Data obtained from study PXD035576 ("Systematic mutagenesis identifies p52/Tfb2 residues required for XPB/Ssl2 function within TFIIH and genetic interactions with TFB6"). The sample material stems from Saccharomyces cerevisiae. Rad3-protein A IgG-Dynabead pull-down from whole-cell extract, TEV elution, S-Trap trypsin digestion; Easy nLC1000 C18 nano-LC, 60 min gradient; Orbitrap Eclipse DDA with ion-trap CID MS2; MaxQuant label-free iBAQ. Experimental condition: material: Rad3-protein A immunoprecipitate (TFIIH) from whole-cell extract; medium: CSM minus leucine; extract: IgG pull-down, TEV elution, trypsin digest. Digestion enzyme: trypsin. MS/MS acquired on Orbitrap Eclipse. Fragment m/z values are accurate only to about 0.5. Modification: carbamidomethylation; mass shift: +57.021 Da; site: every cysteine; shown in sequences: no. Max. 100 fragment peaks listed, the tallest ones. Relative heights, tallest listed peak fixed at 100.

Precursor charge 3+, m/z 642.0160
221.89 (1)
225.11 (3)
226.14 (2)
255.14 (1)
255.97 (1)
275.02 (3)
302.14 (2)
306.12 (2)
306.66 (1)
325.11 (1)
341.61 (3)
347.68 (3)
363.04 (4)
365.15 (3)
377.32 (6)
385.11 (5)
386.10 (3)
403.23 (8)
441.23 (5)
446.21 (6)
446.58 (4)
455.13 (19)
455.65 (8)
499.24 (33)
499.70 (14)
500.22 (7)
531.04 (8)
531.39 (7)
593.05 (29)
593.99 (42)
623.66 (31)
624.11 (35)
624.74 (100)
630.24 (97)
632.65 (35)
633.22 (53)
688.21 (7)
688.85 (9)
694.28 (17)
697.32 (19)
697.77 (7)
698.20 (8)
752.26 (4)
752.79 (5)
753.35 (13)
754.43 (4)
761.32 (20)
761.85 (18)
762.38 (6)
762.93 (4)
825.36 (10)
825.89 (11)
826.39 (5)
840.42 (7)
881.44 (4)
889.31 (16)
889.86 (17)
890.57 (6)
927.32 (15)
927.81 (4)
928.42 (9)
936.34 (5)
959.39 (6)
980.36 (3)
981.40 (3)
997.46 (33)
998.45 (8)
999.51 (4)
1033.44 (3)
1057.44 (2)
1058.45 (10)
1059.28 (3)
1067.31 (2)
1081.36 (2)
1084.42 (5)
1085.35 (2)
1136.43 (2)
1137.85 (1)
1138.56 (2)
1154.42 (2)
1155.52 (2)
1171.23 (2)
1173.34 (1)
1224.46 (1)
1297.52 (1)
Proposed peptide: RNQLVAASSPQQLQQQK
ID confidence: 99%
Theoretical neutral mass: 1923.0286 Da | Error: -1.3 ppm | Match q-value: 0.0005 | Observed mass: 1923.026 Da | Order not fixed by the main ion series: R1-V5, P10-L13
Peak labels: 275.02 -> y2; 306.12 -> b5^2; 377.32 -> b7^2; 385.11 -> y3-H2O; 403.23 -> y3; 455.13 -> b9-H2O^2; 499.24 -> y8^2; 531.04 -> y4; 688.85 -> b13-NH3^2 or b13-H2O^2; 697.32 -> b13^2; 753.35 -> b7; 754.43 -> b7 iso1; 761.32 -> b14^2; 825.89 -> b15^2; 840.42 -> b8; 889.86 -> b16^2; 927.32 -> b9; 997.46 -> y8; 998.45 -> y8 iso1; 1084.42 -> y9; 1085.35 -> y9 iso1